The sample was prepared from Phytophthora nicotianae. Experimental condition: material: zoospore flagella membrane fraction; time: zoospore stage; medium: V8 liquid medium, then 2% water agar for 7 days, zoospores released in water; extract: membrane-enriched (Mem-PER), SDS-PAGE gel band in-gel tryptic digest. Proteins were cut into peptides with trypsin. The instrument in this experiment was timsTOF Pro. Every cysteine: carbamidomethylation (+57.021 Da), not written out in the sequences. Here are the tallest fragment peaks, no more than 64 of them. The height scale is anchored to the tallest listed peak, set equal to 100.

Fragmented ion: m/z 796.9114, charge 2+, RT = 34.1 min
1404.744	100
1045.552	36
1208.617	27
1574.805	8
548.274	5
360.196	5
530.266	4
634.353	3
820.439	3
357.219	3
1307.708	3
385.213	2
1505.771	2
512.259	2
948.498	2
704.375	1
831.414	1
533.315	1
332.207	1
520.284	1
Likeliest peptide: STPVYPQWTWLSK
Confidence: confident
Other possibilities: none found
Elemental formula: C77H109N17O20
Calculated mass: 1591.8035 Da
Mass error: +3.0 ppm
Intensity explained: 91%
Backbone bonds with an ion: 8 of 12
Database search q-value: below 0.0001
Observed mass: 1591.808 Da
Ion assignments:
- y11, 1404.744
- y8, 1045.552
- y9, 1208.617
- b5, 548.274
- internal PVY, 360.196
- b5-H2O, 530.266
- y5, 634.353
- y6, 820.439
- b4, 385.213
- y12, 1505.771
- y7, 948.498
- y4, 533.315